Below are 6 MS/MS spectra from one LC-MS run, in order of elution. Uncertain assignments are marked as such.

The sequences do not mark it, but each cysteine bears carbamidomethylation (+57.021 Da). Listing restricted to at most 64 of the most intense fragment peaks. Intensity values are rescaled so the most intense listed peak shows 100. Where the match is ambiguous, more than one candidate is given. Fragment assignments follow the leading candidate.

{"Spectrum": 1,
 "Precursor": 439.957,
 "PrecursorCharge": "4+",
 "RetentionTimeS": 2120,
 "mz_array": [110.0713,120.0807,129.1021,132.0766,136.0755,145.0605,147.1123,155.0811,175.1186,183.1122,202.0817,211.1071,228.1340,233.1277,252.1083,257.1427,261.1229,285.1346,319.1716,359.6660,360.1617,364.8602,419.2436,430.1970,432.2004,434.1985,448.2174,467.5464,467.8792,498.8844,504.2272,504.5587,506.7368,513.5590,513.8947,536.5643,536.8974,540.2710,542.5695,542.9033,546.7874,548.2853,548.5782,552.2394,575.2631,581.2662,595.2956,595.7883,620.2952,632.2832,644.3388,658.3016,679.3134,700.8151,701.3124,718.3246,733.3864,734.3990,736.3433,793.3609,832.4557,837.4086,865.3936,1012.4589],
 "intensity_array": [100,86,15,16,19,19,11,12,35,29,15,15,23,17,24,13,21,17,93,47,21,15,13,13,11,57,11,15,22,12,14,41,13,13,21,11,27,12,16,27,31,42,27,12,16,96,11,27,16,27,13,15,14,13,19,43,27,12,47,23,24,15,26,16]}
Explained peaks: 175.12 y1 | 319.17 y3 | 434.20 y4 | 581.27 y5 | 718.32 y6 | 359.67 y6(2+) | 865.39 y7 | 1012.46 y8 | 506.74 y8(2+) | 575.26 y9(2+) | 632.28 y10(2+) | 700.82 y11(2+) | 467.55 y11(3+) | 228.13 b2 | 211.11 b2-17 | 145.06 int. GS | 252.11 int. HN | 285.13 int. HF | 432.20 int. HFF | 110.07 H immonium | 120.08 F immonium | 467.88 y11(3+) iso1 | 701.31 y11(2+) iso1
Assignment: LNQHNHFFHFDGSR with an M+1 precursor
Match confidence: probable
Modifications: none | Matched intensity: 51% | From protein: E3 ubiquitin-protein ligase AMFR (AMFR, Q9UKV5) | Order not fixed by the main ion series: L1-N2, G12-S13

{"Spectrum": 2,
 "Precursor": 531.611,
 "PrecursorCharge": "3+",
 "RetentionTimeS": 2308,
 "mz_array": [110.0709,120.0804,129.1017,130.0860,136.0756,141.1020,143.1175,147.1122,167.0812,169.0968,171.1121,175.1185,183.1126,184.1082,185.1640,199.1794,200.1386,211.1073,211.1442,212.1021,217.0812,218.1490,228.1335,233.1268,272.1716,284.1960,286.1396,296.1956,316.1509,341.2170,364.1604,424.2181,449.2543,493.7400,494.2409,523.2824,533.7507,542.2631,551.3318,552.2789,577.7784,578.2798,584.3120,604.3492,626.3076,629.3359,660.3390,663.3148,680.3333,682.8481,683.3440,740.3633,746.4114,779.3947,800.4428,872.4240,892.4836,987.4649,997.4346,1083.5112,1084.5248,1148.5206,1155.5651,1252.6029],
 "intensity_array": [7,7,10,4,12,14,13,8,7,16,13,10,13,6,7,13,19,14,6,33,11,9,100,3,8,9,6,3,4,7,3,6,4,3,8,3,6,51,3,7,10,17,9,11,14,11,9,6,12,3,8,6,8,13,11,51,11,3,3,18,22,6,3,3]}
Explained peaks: 147.11 y1 | 424.22 y4 | 523.28 y5 | 660.34 y6 | 872.42 y8 | 493.74 y9(2+) | 1083.51 y10 | 542.26 y10(2+) | 577.78 y11(2+) | 626.31 y12(2+) | 682.85 y13(2+) | 228.13 b2 | 341.22 b3 | 129.10 y1-18 | 130.09 y1-17 | 533.75 y10-17(2+) | 211.11 b2-17 | 200.14 a2 | 141.10 int. PA-28 | 169.10 int. PA | 184.11 int. PN-28 | 211.14 int. LP | 212.10 int. PN | 110.07 H immonium | 136.08 Y immonium | 494.24 y9(2+) iso1 | 578.28 y11(2+) iso1 | 683.34 y13(2+) iso1
Assignment: INLPAPNPDHVGGYK with an M+1 precursor
Match confidence: probable
Modifications: none | Matched intensity: 61% | From protein: Electrogenic aspartate/glutamate antiporter SLC25A13, mitochondrial (SLC25A13, Q9UJS0) | Order not fixed by the main ion series: I1-N2, P8-D9, G12-Y14

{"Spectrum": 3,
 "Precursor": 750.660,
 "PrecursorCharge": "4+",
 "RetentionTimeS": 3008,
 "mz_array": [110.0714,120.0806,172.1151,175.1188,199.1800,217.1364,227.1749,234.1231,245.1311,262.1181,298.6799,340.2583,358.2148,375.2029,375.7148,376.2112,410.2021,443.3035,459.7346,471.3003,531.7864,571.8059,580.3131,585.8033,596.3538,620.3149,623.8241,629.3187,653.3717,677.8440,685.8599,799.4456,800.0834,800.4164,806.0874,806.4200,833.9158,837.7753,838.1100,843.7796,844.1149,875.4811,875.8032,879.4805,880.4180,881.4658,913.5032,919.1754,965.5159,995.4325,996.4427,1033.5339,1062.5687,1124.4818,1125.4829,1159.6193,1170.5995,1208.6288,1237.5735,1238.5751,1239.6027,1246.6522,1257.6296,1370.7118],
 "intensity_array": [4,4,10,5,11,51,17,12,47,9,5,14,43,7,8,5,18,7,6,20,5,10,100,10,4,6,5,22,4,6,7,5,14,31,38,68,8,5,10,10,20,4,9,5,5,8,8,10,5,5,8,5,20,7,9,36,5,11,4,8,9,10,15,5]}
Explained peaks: 175.12 y1 | 596.35 y6 | 298.68 y6(2+) | 653.37 y7 | 375.71 y8(2+) | 965.52 y11 | 1062.57 y12 | 531.79 y12(2+) | 1159.62 y13 | 580.31 y13(2+) | 1246.65 y14 | 623.82 y14(2+) | 1208.63 y26(2+) | 806.09 y26(3+) | 843.78 y27(3+) | 919.18 y29(3+) | 245.13 b2 | 358.21 b3 | 471.30 b4 | 571.81 y13-17(2+) | 217.14 a2 | 443.30 a4 | 199.18 int. LL-28 | 227.17 int. LL | 340.26 int. LLL | 410.20 int. PPSGA | 110.07 H immonium | 806.42 y26(3+) iso1 | 844.11 y27(3+) iso1
Assignment: MLLLLPEAGRPALSPGHSPPSGAPGPPAGVR
Match confidence: probable
Modifications: none | Matched intensity: 67% | From protein: von Willebrand factor C and EGF domain-containing protein (VWCE, Q96DN2) | Order not fixed by the main ion series: M1-L2, P6-H17, S21-A23, P26-V30

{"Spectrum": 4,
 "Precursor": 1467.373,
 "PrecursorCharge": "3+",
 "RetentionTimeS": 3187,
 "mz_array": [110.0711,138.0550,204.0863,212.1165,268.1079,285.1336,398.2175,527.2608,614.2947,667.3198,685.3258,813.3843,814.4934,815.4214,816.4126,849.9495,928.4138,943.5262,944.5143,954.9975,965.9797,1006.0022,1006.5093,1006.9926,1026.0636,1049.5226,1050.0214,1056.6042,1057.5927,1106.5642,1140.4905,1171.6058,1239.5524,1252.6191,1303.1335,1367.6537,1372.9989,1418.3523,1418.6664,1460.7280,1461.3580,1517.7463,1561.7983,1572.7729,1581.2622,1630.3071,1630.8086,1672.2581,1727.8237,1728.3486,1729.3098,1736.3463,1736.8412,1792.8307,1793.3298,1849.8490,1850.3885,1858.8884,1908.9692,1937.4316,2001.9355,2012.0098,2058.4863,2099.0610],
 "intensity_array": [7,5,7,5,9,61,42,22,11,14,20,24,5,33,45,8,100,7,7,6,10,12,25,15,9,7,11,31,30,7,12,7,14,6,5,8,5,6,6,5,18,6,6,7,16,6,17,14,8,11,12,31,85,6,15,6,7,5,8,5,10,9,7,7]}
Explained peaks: 816.41 y7 | 944.51 y8 | 1057.59 y9 | 1561.80 y13 | 849.95 y14(2+) | 2012.01 y17 | 1006.51 y17(2+) | 2099.06 y18 | 1050.02 y18(2+) | 1106.56 y19(2+) | 1252.62 y21(2+) | 1303.13 y22(2+) | 1581.26 y28(2+) | 1630.81 y29(2+) | 1736.84 y31(2+) | 1937.43 y35(2+) | 2001.94 y36(2+) | 2058.49 y37(2+) | 1418.35 y38(3+) | 285.13 b2 | 398.22 b3 | 527.26 b4 | 614.29 b5 | 685.33 b6 | 813.38 b7 | 928.41 b8 | 1140.49 b10 | 1239.55 b11 | 1672.26 b30(2+) | 1792.83 b32(2+) | 1572.77 y28-17(2+) | 1727.82 y31-18(2+) | 1728.35 y31-17(2+) | 1849.85 y33-17(2+) | 667.32 b6-18 | 1461.36 parent-18(3+) | 110.07 H immonium | 1793.33 b32(2+) iso1
Assignment: FHIESAQDPDVGANSVQTYELSPSEHFELDLKPLQ[+0.9840]ENSK
Match confidence: possible
Also possible: FHIESAQDPDVGANSVQTYELSPSEHFELDLKPLQEN[+0.9840]SK (unlikely)
The doubt is over which residue is modified.
From protein: Protocadherin alpha-C2 (PCDHAC2, Q9Y5I4)

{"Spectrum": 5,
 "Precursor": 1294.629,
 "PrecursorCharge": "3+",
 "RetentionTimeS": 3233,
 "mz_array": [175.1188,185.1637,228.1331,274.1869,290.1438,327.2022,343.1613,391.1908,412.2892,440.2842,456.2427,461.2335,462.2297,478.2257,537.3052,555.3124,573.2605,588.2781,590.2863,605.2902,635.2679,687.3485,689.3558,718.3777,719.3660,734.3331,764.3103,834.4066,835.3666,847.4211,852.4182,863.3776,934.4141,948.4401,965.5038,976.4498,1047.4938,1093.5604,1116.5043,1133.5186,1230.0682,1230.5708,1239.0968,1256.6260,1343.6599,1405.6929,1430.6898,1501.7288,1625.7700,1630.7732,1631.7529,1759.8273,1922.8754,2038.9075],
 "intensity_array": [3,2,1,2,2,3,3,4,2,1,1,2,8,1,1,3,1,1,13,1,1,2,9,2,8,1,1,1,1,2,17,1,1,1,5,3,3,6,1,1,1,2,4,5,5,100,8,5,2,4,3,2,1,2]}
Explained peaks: 175.12 y1 | 290.14 y2 | 391.19 y3 | 462.23 y4 | 590.29 y5 | 689.36 y6 | 852.42 y7 | 965.50 y8 | 1093.56 y9 | 1256.63 y10 | 1343.66 y11 | 1430.69 y12 | 1501.73 y13 | 1630.77 y14 | 1759.83 y15 | 1922.88 y16 | 1239.10 y22(2+) | 573.26 y5-17 | 834.41 y7-18 | 1230.57 y22-17(2+) | 228.13 int. VQ | 327.20 int. VIGG | 343.16 int. GGLD
Assignment: QLFSIDASTGEVRVIGGLDYEEASSYQIYVQATDR with an M+1 precursor
Match confidence: probable
Modifications: none | Matched intensity: 42% | From protein: Protocadherin alpha-C2 (PCDHAC2, Q9Y5I4) | Order not fixed by the main ion series: Q1-R13, V14-D19

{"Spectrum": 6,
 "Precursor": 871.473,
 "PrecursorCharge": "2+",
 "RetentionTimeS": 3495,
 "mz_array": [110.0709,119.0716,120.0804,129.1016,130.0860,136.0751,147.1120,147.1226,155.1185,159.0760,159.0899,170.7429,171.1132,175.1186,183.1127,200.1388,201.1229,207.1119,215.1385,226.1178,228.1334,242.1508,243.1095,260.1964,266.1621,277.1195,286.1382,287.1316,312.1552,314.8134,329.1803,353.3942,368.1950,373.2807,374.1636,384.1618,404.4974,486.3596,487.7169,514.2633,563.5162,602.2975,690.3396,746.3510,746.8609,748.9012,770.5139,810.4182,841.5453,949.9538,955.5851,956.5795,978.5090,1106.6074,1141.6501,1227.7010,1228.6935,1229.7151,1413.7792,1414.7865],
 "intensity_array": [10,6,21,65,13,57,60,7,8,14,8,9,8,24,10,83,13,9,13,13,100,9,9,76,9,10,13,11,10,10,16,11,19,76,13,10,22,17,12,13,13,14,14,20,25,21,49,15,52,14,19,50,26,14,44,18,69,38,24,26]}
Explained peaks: 147.11 y1 | 260.20 y2 | 373.28 y3 | 486.36 y4 | 770.51 y7 | 841.55 y8 | 956.58 y9 | 1141.65 y11 | 1228.69 y12 | 1413.78 y14 | 228.13 b2 | 329.18 b3 | 514.26 b5 | 129.10 y1-18 | 130.09 y1-17 | 748.90 y15-18(2+) | 312.16 b3-17 | 368.20 b4-18 | 200.14 a2 | 159.08 int. TG | 215.14 int. LT | 243.11 int. AGN | 374.16 int. TGQS | 1414.79 y14 iso1
Assignment: NLTGQSGQN[+0.9840]AGNLIILK
Match confidence: likely
Also possible: NLTGQSGQ[+0.9840]NAGNLIILK (unlikely)
The doubt is over which residue is modified.
From protein: Protocadherin alpha-C2 (PCDHAC2, Q9Y5I4)

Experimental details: The sample derives from Homo sapiens. Enzyme: trypsin. Fragment ions were generated by HCD.